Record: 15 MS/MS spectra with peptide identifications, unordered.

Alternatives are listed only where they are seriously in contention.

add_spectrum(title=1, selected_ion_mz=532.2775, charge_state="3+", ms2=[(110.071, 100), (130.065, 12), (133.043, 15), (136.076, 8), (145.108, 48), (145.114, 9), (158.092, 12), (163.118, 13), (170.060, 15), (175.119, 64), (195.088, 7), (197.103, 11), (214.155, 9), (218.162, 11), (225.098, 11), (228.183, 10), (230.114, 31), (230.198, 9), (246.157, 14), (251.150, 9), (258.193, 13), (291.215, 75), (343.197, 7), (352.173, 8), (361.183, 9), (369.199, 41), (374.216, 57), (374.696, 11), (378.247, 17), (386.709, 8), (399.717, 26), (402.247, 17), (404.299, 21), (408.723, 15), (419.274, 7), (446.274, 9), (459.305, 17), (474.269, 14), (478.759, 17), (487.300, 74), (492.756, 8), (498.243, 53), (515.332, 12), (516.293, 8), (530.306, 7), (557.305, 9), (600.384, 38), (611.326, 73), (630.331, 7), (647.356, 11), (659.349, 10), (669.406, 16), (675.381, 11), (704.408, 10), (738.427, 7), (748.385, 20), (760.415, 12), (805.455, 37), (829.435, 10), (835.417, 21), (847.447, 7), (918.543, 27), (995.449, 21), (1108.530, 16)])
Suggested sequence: [iTRAQ4plex]-TQILC[Carbamidomethyl]SHLEGHR - almost certain, 99%
Monoisotopic mass: 1593.8167 Da; Explained intensity: 59%; Organism: Mus musculus
Peak annotations:
ion	m/z
y1	175.119
y3	369.199
y4	498.243
y5	611.326
y6	748.385
y6²⁺	374.696
y7	835.417
y8	995.449
y9	1108.530
b1	246.157
b2	374.216
b3	487.300
b4	600.384
b5	760.415
b6	847.447
b7²⁺	492.756
y1-NH3	158.092
y3-NH3	352.173
b6-H2O	829.435
a1	218.162
a3	459.305
int. GH	195.088
int. SH-CO	197.103
int. SH	225.098
int. HL	251.150
imm. H	110.071
imm. C(cam)	133.043
cleaved tag	145.108

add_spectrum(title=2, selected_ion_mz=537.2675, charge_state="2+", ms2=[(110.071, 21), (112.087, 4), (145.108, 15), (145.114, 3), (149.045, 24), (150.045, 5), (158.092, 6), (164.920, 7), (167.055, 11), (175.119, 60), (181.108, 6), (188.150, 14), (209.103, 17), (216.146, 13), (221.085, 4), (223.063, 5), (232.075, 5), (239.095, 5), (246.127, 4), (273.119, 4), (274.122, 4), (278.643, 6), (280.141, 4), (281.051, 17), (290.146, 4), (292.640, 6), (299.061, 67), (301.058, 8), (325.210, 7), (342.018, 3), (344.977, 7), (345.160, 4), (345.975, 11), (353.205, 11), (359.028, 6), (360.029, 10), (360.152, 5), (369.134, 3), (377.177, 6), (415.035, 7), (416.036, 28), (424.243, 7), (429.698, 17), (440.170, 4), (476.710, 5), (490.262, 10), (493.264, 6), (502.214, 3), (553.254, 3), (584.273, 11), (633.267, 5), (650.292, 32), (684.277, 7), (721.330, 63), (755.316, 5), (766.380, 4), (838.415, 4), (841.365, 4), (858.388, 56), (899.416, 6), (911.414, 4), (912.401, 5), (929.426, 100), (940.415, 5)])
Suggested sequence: [iTRAQ4plex]-AHAC[Carbamidomethyl]LSDR - almost certain, 99%
Monoisotopic mass: 1072.5206 Da; Explained intensity: 53%; Organism: Mus musculus
Peak annotations:
ion	m/z
y1	175.119
y2	290.146
y3	377.177
y4	490.262
y5	650.292
y6	721.330
y7	858.388
y7²⁺	429.698
b1	216.146
b2	353.205
b3	424.243
b4	584.273
b4²⁺	292.640
b7	899.416
y1-NH3	158.092
y2-NH3	273.119
y3-NH3	360.152
y5-NH3	633.267
y7-NH3	841.365
b6-H2O	766.380
a1	188.150
a2	325.210
int. HA-CO	181.108
int. HA	209.103
int. AC[Carbamidomethyl]	232.075
int. C[Carbamidomethyl]L-CO	246.127
int. C[Carbamidomethyl]L	274.122
int. AC[Carbamidomethyl]L	345.160
int. HAC[Carbamidomethyl]	369.134
imm. H	110.071
imm. R-NH3	112.087
cleaved tag	145.108

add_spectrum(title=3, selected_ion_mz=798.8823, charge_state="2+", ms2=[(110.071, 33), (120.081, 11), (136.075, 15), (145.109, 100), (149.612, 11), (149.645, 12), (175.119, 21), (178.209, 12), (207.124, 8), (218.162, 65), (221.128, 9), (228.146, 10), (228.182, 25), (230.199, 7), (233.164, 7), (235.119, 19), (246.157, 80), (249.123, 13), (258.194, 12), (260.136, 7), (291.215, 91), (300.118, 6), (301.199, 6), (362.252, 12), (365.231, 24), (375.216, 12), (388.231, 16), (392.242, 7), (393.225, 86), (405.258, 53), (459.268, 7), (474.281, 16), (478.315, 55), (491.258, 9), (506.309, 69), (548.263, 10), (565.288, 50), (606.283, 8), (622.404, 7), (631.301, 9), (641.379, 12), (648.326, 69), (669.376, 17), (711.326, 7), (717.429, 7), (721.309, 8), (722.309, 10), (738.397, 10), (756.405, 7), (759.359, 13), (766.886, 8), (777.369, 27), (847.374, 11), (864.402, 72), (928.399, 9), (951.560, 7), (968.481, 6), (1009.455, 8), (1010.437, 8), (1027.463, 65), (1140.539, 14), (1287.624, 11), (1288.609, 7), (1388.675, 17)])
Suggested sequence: [iTRAQ4plex]-TFLYSEM[Oxidation]C[Carbamidomethyl]NK[iTRAQ4plex] - almost certain, 99%
Monoisotopic mass: 1595.7567 Da; Explained intensity: 72%; Organism: Mus musculus
Peak annotations:
ion	m/z
y1	291.215
y2	405.258
y3	565.288
y6	928.399
b1	246.157
b2	393.225
b3	506.309
b4	669.376
b5	756.405
y2-NH3	388.231
y3-NH3	548.263
y4-CH4SO	648.326
y5-CH4SO	777.369
y6-CH4SO	864.402
y7-CH4SO	1027.463
y9-CH4SO	1287.624
b2-H2O	375.216
b5-H2O	738.397
b7-CH4SO	968.481
a1	218.162
a2	365.231
a3	478.315
a4	641.379
parent-CH4SO²⁺	766.886
imm. F	120.081
imm. Y	136.075
cleaved tag	145.109

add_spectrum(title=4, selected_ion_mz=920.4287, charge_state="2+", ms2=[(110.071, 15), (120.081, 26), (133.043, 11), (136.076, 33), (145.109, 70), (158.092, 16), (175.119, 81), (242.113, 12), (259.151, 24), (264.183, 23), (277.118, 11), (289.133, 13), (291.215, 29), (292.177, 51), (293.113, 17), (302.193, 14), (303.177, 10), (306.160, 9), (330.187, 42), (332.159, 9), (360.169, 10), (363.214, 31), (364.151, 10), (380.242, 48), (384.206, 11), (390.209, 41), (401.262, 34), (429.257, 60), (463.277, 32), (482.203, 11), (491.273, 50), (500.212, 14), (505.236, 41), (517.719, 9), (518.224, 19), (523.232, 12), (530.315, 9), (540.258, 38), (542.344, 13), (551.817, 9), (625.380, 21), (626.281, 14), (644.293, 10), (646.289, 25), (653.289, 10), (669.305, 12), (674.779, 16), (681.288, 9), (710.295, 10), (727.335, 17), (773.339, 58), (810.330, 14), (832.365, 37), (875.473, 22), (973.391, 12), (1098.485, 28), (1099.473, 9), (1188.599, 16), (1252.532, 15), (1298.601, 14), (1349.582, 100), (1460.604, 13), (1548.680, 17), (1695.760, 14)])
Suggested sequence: [iTRAQ4plex]-FAQPGSFEYEYAMR - almost certain, 99%
Monoisotopic mass: 1838.8420 Da; Explained intensity: 50%; Organism: Mus musculus
Peak annotations:
ion	m/z
y1	175.119
y2	306.160
y4	540.258
y5	669.305
y6	832.365
y10	1252.532
y11	1349.582
y13	1548.680
b1	292.177
b2	363.214
b3	491.273
y1-NH3	158.092
y2-NH3	289.133
y3-NH3	360.169
y4-NH3	523.232
y12-NH3	1460.604
a1	264.183
a3	463.277
int. PGS	242.113
int. FE	277.118
int. EY	293.113
int. SFE	364.151
int. PGSFE	518.224
int. PGSFEY	681.288
imm. F	120.081
imm. Y	136.076
cleaved tag	145.109

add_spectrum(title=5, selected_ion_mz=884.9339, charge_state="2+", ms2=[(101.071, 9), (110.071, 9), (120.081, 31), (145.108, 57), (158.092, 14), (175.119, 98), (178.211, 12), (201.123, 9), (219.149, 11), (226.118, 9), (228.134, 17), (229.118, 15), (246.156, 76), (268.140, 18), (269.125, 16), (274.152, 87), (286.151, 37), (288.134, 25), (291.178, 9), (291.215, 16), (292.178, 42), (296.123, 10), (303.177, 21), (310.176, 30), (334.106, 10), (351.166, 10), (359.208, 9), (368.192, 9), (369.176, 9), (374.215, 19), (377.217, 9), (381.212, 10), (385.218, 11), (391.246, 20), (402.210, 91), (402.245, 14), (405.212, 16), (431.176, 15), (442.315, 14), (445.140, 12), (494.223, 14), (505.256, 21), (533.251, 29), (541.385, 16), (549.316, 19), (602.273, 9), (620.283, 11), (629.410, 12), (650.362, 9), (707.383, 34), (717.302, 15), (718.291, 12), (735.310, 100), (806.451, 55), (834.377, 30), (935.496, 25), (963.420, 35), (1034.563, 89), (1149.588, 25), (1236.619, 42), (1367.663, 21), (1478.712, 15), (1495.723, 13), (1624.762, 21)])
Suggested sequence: [iTRAQ4plex]-EQMSDVEVGTFVQR - almost certain, 99%
Monoisotopic mass: 1767.8583 Da; Explained intensity: 75%; Organism: Mus musculus
Peak annotations:
ion	m/z
y1	175.119
y2	303.177
y3	402.245
y4	549.316
y5	650.362
y6	707.383
y7	806.451
y8	935.496
y9	1034.563
y10	1149.588
y11	1236.619
y12	1367.663
y13	1495.723
b1	274.152
b2	402.210
b3	533.251
b4	620.283
b5	735.310
b6	834.377
b7	963.420
y1-NH3	158.092
y2-NH3	286.151
y3-NH3	385.218
b4-H2O	602.273
b5-H2O	717.302
a1	246.156
a2	374.215
a3	505.256
int. VE-CO	201.123
int. VQ	228.134
int. VE	229.118
int. MSD	334.106
int. VGTF	405.212
int. SDVE	431.176
imm. Q	101.071
imm. F	120.081
cleaved tag	145.108

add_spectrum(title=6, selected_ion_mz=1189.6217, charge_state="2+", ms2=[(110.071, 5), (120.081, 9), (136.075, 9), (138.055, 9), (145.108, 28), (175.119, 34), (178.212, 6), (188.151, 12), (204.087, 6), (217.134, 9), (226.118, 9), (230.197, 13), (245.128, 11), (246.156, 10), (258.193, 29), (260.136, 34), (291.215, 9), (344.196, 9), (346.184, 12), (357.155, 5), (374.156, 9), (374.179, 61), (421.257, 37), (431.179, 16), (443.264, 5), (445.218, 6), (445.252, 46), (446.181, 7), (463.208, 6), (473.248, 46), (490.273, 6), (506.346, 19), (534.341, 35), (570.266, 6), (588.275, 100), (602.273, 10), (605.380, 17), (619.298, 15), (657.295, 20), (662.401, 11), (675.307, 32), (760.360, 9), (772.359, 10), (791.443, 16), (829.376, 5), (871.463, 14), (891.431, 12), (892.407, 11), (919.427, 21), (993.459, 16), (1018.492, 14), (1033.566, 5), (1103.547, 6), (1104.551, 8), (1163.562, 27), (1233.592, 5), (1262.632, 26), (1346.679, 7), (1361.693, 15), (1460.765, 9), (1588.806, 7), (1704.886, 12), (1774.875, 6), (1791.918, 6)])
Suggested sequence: [iTRAQ4plex]-LYLAGELELEMTPQGTLAER - almost certain, 99%
Monoisotopic mass: 2377.2321 Da; Explained intensity: 27%
Peak annotations:
ion	m/z
y1	175.119
y8	871.463
y10	1103.547
b1	258.193
b2	421.257
b3	534.341
b4	605.380
b5	662.401
b6	791.443
b8	1033.566
a1	230.197
a3	506.346
imm. Y	136.075
cleaved tag	145.108
y10 isotope	1104.551

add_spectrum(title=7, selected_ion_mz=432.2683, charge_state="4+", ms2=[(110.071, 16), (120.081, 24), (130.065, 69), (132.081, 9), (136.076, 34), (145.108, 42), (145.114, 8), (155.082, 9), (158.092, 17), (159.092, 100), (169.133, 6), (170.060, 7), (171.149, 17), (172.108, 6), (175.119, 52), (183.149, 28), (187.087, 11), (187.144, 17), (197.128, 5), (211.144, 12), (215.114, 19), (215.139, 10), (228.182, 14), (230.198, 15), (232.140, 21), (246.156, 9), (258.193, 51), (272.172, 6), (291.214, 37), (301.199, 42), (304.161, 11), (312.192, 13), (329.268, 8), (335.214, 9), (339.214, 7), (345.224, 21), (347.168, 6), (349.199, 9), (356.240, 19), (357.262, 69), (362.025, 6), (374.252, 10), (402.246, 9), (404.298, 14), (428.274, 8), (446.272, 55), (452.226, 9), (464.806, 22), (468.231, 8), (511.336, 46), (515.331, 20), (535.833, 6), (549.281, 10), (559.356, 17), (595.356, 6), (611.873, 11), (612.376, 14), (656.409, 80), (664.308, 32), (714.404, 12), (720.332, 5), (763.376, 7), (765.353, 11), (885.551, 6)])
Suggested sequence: [iTRAQ4plex]-LVPGWTK[iTRAQ4plex]PITIGR - almost certain, 99%
Monoisotopic mass: 1725.0545 Da; Explained intensity: 61%; Organism: Mus musculus
Peak annotations:
ion	m/z
y1	175.119
y2	232.140
y3	345.224
y4	446.272
y5	559.356
y6	656.409
y7²⁺	464.806
y8²⁺	515.331
b1	258.193
b2	357.262
b4	511.336
b7²⁺	535.833
y1-NH3	158.092
y2-NH3	215.114
a1	230.198
a2	329.268
int. PG	155.082
int. VP-CO	169.133
int. PI-CO	183.149
int. IT-CO	187.144
int. VP	197.128
int. PI	211.144
int. IT	215.139
int. PIT	312.192
int. TK[iTRAQ4plex]-H2O	356.240
int. TK[iTRAQ4plex]	374.252
int. PGWTK[iTRAQ4plex]	714.404
imm. W	159.092
cleaved tag	145.108

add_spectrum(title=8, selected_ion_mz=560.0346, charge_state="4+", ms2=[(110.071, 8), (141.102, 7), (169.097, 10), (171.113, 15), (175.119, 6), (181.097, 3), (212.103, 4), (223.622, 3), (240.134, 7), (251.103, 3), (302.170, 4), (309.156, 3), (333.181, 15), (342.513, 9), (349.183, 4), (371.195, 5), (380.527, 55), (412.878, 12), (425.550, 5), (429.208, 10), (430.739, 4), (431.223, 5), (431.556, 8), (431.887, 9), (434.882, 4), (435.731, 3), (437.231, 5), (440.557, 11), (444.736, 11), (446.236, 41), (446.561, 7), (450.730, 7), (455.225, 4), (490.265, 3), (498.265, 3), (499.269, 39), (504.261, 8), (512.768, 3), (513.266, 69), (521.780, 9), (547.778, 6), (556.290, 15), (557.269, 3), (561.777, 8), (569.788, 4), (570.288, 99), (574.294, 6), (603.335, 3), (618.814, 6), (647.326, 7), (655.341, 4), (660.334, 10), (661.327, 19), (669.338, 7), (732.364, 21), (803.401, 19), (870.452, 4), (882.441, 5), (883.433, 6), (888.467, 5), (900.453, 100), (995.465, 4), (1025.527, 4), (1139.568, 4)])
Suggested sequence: [iTRAQ4plex]-GASSRPTSHNPTPAASQPSSR - almost certain, 99%
Monoisotopic mass: 2236.1067 Da; Explained intensity: 78%; Organism: Mus musculus
Peak annotations:
ion	m/z
y1	175.119
y3	349.183
y4	446.236
y4²⁺	223.622
y5	574.294
y6	661.327
y7	732.364
y8	803.401
y9	900.453
y9²⁺	450.730
b5	603.335
b5²⁺	302.170
b8	888.467
b8²⁺	444.736
b9	1025.527
b9²⁺	513.266
b9³⁺	342.513
b10	1139.568
b10²⁺	570.288
b10³⁺	380.527
b11²⁺	618.814
b11³⁺	412.878
b12²⁺	669.338
b12³⁺	446.561
y4-NH3	429.208
y5-H2O	556.290
y5-NH3	557.269
y9-H2O	882.441
y9-NH3	883.433
b8-H2O	870.452
b8-H2O²⁺	435.731
b9-H2O²⁺	504.261
b10-NH3²⁺	561.777
b12-H2O²⁺	660.334
int. PA-CO	141.102
int. PA	169.097
int. NP	212.103
int. PAA	240.134
int. PAASQ	455.225
imm. H	110.071

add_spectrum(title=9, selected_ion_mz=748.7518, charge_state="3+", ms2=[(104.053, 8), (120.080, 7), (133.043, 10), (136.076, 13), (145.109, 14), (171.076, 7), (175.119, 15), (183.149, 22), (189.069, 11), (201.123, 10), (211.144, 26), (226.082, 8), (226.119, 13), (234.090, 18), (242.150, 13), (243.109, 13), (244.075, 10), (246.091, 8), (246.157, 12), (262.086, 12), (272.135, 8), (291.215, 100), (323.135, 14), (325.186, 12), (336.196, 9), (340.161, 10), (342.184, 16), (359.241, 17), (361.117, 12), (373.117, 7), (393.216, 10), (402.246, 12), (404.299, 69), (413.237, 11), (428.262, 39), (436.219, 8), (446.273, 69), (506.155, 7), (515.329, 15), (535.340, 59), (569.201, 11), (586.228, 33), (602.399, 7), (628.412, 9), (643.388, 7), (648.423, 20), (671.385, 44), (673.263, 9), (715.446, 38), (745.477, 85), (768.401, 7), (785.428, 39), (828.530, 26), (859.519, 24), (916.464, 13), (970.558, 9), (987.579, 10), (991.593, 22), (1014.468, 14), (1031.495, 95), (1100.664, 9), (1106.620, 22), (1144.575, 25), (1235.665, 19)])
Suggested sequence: [iTRAQ4plex]-TISPQNMDILQNPLMIK[iTRAQ4plex] - almost certain, 99%
Monoisotopic mass: 2243.2261 Da; Explained intensity: 72%; Organism: Mus musculus
Peak annotations:
ion	m/z
y1	291.215
y2	404.299
y3	535.340
y4	648.423
y5	745.477
y6	859.519
y7	987.579
y8	1100.664
b1	246.157
b2	359.241
b3	446.273
b5	671.385
b6	785.428
b7	916.464
b8	1031.495
b9	1144.575
y7-NH3	970.558
b3-H2O	428.262
b6-NH3	768.401
b8-NH3	1014.468
a5	643.388
int. PL-CO	183.149
int. IS	201.123
int. PL	211.144
int. PQ	226.119
int. LQ	242.150
int. QN	243.109
int. NM	246.091
int. NPL	325.186
int. PQN	340.161
int. PLM	342.184
int. NMD	361.117
int. PQNMD	586.228
imm. M	104.053
cleaved tag	145.109

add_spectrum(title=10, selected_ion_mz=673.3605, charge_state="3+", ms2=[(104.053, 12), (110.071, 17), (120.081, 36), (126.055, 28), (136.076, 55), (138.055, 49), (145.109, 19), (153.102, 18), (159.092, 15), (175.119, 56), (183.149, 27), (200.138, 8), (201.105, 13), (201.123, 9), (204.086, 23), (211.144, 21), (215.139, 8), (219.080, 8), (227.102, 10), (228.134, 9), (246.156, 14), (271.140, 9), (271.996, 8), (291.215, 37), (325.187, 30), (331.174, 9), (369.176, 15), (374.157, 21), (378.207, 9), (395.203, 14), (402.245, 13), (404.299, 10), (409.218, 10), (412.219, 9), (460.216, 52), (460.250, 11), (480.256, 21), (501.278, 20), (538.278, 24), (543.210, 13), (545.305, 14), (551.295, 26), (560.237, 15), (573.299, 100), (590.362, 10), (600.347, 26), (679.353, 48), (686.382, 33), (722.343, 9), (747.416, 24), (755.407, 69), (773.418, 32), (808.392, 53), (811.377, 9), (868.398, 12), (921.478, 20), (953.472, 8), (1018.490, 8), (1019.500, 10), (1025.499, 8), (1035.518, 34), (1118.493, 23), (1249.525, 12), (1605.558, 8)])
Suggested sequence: [iTRAQ4plex]-GEELLSPLNLEQAAYAR - almost certain, 99%
Monoisotopic mass: 2017.0602 Da; Explained intensity: 57%; Organism: Mus musculus
Peak annotations:
ion	m/z
y1	175.119
y2	246.156
y3	409.218
y4	480.256
y5	551.295
y6	679.353
y7	808.392
y8	921.478
y9	1035.518
b2	331.174
b3	460.216
b4	573.299
b5	686.382
b6	773.418
y9-NH3	1018.490
b6-H2O	755.407
a4	545.305
int. PL-CO	183.149
int. LN-CO	200.138
int. LS	201.123
int. PL	211.144
int. LN	228.134
int. QAA	271.140
int. PLN	325.187
int. SPLN	412.219
imm. Y	136.076
cleaved tag	145.109
y9-NH3 isotope	1019.500

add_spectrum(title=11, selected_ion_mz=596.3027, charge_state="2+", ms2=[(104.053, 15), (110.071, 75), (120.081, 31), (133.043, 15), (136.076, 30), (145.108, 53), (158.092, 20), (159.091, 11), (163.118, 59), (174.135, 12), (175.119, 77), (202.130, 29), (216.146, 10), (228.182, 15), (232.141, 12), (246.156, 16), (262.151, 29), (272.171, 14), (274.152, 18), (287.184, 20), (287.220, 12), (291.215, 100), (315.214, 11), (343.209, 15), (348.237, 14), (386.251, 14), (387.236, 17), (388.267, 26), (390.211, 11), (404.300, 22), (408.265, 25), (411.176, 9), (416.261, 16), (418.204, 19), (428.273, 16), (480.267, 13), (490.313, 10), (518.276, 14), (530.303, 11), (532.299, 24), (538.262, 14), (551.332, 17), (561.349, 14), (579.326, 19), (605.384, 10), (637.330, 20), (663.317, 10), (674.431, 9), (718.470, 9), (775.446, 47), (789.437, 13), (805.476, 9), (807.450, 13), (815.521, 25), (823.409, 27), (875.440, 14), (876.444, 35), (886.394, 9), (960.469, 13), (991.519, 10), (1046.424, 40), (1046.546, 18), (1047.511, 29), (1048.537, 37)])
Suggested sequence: [iTRAQ4plex]-SHWVFESR - almost certain, 99%
Monoisotopic mass: 1190.5954 Da; Explained intensity: 27%; Organism: Mus musculus
Peak annotations:
ion	m/z
y1	175.119
y2	262.151
y4	538.262
y5	637.330
y6	823.409
y7	960.469
b1	232.141
y1-NH3	158.092
imm. H	110.071
imm. F	120.081
imm. W	159.091
cleaved tag	145.108

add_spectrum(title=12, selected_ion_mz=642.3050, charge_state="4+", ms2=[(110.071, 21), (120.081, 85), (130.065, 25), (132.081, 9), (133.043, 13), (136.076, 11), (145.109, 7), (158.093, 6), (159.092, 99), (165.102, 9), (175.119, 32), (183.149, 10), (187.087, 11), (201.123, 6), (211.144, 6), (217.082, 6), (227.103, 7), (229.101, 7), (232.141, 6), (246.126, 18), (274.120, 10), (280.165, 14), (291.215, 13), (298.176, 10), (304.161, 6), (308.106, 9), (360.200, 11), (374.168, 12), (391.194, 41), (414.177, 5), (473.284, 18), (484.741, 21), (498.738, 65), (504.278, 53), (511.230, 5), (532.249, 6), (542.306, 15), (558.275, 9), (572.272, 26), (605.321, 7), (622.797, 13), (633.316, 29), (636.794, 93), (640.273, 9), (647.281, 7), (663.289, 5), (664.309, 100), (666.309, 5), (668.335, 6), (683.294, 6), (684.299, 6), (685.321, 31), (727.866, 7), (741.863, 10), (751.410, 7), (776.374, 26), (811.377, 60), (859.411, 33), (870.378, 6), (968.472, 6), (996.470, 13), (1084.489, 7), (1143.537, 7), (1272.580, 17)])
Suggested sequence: [iTRAQ4plex]-SQLC[Carbamidomethyl]PEHFEPLSWFC[Carbamidomethyl]LSER - almost certain, 99%
Monoisotopic mass: 2565.1903 Da; Explained intensity: 84%; Organism: Mus musculus
Peak annotations:
ion	m/z
y1	175.119
y2	304.161
y3	391.194
y4	504.278
y5	664.309
y6	811.377
y8	1084.489
b1	232.141
b2	360.200
b3	473.284
b4	633.316
b6	859.411
b7	996.470
b7²⁺	498.738
b8	1143.537
b8²⁺	572.272
b9	1272.580
b9²⁺	636.794
b10²⁺	685.321
b11²⁺	741.863
y1-NH3	158.093
y3-NH3	374.168
y5-NH3	647.281
b12-H2O²⁺	776.374
a4	605.321
a7	968.472
int. PL-CO	183.149
int. LS	201.123
int. PL	211.144
int. SE	217.082
int. PE	227.103
int. LC[Carbamidomethyl]-CO	246.126
int. LC[Carbamidomethyl]	274.120
int. PLS-H2O	280.165
int. PLS	298.176
int. FC[Carbamidomethyl]	308.106
int. EHF	414.177
int. PEHF	511.230
int. PEHFE	640.273
imm. H	110.071
imm. F	120.081
imm. C(cam)	133.043
imm. W	159.092
cleaved tag	145.109

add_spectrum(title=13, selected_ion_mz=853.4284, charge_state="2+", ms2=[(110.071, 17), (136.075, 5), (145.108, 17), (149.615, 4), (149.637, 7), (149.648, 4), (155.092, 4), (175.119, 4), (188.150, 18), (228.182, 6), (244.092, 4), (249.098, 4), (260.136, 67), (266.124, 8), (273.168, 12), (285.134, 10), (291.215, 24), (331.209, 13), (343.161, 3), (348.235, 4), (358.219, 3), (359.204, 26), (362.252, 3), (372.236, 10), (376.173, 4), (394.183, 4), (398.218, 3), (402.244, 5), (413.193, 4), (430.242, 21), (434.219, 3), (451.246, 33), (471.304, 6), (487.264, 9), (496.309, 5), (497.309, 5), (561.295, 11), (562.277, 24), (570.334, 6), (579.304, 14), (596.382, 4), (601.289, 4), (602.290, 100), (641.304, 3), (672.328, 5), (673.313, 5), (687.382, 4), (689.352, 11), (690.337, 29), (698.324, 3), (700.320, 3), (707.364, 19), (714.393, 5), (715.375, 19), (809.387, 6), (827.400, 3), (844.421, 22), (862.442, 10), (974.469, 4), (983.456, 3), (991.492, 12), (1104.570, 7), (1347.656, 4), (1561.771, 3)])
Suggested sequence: [iTRAQ4plex]-DVAGDIFHQQC[Carbamidomethyl]K[iTRAQ4plex] - almost certain, 99%
Monoisotopic mass: 1704.8497 Da; Explained intensity: 78%; Organism: Mus musculus
Peak annotations:
ion	m/z
y1	291.215
y2	451.246
y3	579.304
y4	707.364
y5	844.421
y6	991.492
y7	1104.570
y10	1347.656
b1	260.136
b2	359.204
b3	430.242
b4	487.264
b5	602.290
b6	715.375
b7	862.442
y2-NH3	434.219
y3-H2O	561.295
y3-NH3	562.277
y4-H2O	689.352
y4-NH3	690.337
y5-NH3	827.400
y6-NH3	974.469
a2	331.209
a3	402.244
a6	687.382
int. AGD	244.092
int. HQ	266.124
int. FH	285.134
int. VAGD	343.161
int. HQQ	394.183
int. IFH	398.218
int. FHQ	413.193
imm. H	110.071
cleaved tag	145.108

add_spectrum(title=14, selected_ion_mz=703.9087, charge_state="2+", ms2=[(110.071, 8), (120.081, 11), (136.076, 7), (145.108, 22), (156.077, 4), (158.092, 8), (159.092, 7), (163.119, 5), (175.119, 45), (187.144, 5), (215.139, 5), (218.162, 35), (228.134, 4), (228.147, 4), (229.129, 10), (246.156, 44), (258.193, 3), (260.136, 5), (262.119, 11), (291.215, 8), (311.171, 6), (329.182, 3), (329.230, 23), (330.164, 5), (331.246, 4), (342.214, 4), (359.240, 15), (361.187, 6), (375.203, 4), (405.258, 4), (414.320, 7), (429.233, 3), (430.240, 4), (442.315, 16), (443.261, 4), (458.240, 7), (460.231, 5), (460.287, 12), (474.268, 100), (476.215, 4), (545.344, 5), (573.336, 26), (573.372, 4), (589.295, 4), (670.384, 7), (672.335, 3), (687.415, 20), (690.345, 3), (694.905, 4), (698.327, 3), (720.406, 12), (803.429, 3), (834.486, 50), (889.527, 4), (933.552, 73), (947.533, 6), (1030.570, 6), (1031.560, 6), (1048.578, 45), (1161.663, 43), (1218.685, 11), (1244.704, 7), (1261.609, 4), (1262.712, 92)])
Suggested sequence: [iTRAQ4plex]-TLDVFNITIAR - almost certain, 99%
Monoisotopic mass: 1405.8051 Da; Explained intensity: 72%; Organism: Mus musculus
Peak annotations:
ion	m/z
y1	175.119
y4	460.287
y5	573.372
y6	687.415
y7	834.486
y8	933.552
b1	246.156
b2	359.240
b3	474.268
b4	573.336
b5	720.406
b7	947.533
b8	1048.578
b9	1161.663
y1-NH3	158.092
y2-H2O	228.147
y2-NH3	229.129
y3-NH3	342.214
y4-NH3	443.261
y6-NH3	670.384
b8-H2O	1030.570
b8-NH3	1031.560
a1	218.162
a2	331.246
a4	545.344
parent-H2O²⁺	694.905
int. IT-CO	187.144
int. IT	215.139
int. NI	228.134
int. FN	262.119
int. NIT-H2O	311.171
int. NIT	329.182
int. VFN	361.187
int. FNI	375.203
int. DVFN	476.215
imm. F	120.081
cleaved tag	145.108

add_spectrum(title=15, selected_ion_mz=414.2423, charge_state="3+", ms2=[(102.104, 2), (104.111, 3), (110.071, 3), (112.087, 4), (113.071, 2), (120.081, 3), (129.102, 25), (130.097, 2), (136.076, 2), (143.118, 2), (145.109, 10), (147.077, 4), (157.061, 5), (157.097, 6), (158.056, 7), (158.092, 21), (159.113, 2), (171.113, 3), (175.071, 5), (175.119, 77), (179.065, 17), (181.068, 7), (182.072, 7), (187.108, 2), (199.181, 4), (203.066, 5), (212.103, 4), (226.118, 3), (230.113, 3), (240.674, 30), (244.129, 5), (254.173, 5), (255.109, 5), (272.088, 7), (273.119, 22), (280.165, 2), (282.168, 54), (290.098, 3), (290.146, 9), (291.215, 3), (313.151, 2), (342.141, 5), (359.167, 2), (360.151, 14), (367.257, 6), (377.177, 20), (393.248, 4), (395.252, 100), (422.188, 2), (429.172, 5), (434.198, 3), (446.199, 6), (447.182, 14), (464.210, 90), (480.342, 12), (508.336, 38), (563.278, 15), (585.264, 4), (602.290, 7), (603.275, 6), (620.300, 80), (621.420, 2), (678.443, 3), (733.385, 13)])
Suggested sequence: [iTRAQ4plex]-HLIIGVSSDR - almost certain, 99%
Monoisotopic mass: 1239.7057 Da; Explained intensity: 85%; Organism: Mus musculus
Peak annotations:
ion	m/z
y1	175.119
y2	290.146
y3	377.177
y4	464.210
y5	563.278
y6	620.300
y7	733.385
b1	282.168
b2	395.252
b3	508.336
b4	621.420
b5	678.443
y1-NH3	158.092
y2-NH3	273.119
y3-H2O	359.167
y3-NH3	360.151
y4-H2O	446.199
y4-NH3	447.182
y6-H2O	602.290
y6-NH3	603.275
a1	254.173
a2	367.257
a3	480.342
int. GV-CO	129.102
int. IG-CO	143.118
int. SS-CO	147.077
int. SS-H2O	157.061
int. GV	157.097
int. VS-CO	159.113
int. IG	171.113
int. SS	175.071
int. VS	187.108
int. SD	203.066
int. GVS-H2O	226.118
int. GVS	244.129
int. SSD-H2O	272.088
int. SSD	290.098
imm. H	110.071
imm. R-NH3	112.087
cleaved tag	145.109

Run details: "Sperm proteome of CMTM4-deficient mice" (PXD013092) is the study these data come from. Taxonomy: Mus musculus. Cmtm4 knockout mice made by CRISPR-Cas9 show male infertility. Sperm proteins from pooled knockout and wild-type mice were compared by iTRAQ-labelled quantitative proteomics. Experimental condition: material: sperm; itraq mix: Cmtm4 knockout and wild type. Peptides were produced with trypsin as the protease. For these measurements the instrument was Q Exactive.